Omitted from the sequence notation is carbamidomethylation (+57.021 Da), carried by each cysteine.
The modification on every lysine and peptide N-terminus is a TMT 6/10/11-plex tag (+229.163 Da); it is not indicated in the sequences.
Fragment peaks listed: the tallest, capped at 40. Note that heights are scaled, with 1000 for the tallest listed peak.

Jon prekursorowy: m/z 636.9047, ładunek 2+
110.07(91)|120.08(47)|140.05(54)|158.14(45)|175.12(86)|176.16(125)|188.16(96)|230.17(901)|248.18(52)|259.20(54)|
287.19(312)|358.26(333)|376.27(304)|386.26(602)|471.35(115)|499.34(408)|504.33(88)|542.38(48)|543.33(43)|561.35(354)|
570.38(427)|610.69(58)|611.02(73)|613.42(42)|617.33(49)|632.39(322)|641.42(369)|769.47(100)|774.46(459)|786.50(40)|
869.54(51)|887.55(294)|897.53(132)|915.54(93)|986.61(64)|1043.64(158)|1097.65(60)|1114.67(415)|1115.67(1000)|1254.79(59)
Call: GVIAAAGQK (99%)
Modified residues: only the fixed ones; Formula: C51[13C]8H103N13[15N]2O15; Precursor mass error: -1.5 ppm; Intensity explained: 69%; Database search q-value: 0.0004; Taxon: Nematostella vectensis; Precursor neutral mass: 1271.795 Da
Peak labels:
ion	m/z
tag ion	230.17
a_1	259.20
b_1	287.19
a_2	358.26
y_1	376.27
b_2	386.26
a_3	471.35
b_3	499.34
y_2	504.33
a_4	542.38
y_3	561.35
b_4	570.38
a_5	613.42
y_4	632.39
b_5	641.42
b_7	769.47
y_6	774.46
a_8	869.54
y_7	887.55
b_8	897.53
y_8	986.61

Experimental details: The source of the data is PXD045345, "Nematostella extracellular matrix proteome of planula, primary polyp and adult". Organism(s): Nematostella vectensis. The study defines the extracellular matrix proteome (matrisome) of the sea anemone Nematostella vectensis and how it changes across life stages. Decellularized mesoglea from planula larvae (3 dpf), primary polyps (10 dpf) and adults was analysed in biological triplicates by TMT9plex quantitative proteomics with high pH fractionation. Sample conditions: material: decellularized mesoglea (extracellular matrix). Proteins were cut into peptides with trypsin. The instrument was Q Exactive.